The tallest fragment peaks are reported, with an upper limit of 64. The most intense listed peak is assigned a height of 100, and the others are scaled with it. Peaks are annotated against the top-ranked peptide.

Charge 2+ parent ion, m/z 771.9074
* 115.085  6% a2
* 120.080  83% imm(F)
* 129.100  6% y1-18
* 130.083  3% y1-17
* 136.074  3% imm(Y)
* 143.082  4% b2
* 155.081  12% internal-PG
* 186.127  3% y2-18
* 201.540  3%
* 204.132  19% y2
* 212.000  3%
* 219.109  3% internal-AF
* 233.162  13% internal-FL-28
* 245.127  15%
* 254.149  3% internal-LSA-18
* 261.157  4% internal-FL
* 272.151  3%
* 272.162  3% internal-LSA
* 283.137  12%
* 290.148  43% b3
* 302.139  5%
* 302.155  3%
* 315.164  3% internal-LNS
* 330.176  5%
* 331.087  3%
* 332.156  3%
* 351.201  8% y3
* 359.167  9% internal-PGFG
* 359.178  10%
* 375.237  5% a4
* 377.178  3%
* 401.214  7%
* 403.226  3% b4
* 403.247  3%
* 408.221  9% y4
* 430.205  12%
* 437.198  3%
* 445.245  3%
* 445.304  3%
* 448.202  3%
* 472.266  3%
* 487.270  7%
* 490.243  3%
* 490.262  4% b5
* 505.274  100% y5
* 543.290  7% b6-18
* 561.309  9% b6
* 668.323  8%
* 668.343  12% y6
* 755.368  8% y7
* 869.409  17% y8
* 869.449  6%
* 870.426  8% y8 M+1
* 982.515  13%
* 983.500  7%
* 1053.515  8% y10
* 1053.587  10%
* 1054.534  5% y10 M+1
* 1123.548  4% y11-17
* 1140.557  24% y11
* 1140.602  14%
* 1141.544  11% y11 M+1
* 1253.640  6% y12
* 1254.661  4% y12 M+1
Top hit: AAFLSALNSYPGFGK
Confidence: 99%
Chemical formula: C73H107N17O20; Intensity explained: 73%; Bond coverage: 12 of 14; Observed mass: 1541.800 Da

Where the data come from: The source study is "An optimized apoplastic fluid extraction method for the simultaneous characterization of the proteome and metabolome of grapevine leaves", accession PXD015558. In terms of species, the sample is from Vitis vinifera. Digestion protease: trypsin. Run on TripleTOF 6600.